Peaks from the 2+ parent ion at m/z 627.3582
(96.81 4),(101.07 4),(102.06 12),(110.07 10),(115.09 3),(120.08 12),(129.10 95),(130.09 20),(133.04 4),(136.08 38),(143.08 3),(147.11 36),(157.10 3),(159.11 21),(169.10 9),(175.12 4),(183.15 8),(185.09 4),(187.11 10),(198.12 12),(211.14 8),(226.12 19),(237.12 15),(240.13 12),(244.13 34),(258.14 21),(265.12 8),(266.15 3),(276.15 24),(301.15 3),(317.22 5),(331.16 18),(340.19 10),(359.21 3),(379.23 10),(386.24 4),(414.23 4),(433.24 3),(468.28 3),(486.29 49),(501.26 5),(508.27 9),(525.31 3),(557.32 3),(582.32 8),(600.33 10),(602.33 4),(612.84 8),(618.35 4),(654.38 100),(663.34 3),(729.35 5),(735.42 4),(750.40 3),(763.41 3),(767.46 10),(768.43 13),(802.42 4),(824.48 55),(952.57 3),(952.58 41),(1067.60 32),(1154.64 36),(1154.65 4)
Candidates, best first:
#1 VSN[+0.9840]KGLPAPIEK (confidence 0.99)
Modifications: deamidation on N3
Formula: C56H96N14O18
Calculated mass: 1252.7027 Da
Error: -0.7 ppm
Matched intensity: 77%
Bonds covered: 11 of 11
Source protein: Immunoglobulin heavy constant gamma 2 (IGHG2, P01859)
Position in protein: 202-213
Assignments: y6 at 654.38 | y1-H2O at 129.10 | y8 at 824.48 | y4 at 486.29 | y9 at 952.58 | y11 at 1154.64 | y1 at 147.11 | int(N[+0.9840]K) at 244.13 | y10 at 1067.60 | y2 at 276.15 | y2-H2O at 258.14 | a2 at 159.11 | y1-NH3 at 130.09 | int(SN[+0.9840]K) at 331.16 | b8 at 768.43 | immonium E at 102.06 | b7-H2O++ at 340.19 | int(LPAP) at 379.23 | b6 at 600.33 | b2 at 187.11 | y7 at 767.46 | int(PAPIE) at 508.27 | b2-H2O at 169.10 | int(LP) at 211.14 | int(LP-CO) at 183.15 | b6-H2O at 582.32 | int(N[+0.9840]KGL) at 414.23 | precursor-H2O++ at 618.35 | int(N[+0.9840]KG) at 301.15 | y4-H2O at 468.28 | b9++ at 433.24 | int(PAP) at 266.15 | y5 at 557.32 | y10-H2O++ at 525.31

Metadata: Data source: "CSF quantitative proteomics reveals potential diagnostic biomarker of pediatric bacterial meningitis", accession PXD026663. The biological source of the sample is Homo sapiens. Recorded for this sample: material: cerebrospinal fluid. The protease used was trypsin. Recorded on Q Exactive. Where isotope peaks gave a fragment's charge, it was converted to its singly charged m/z.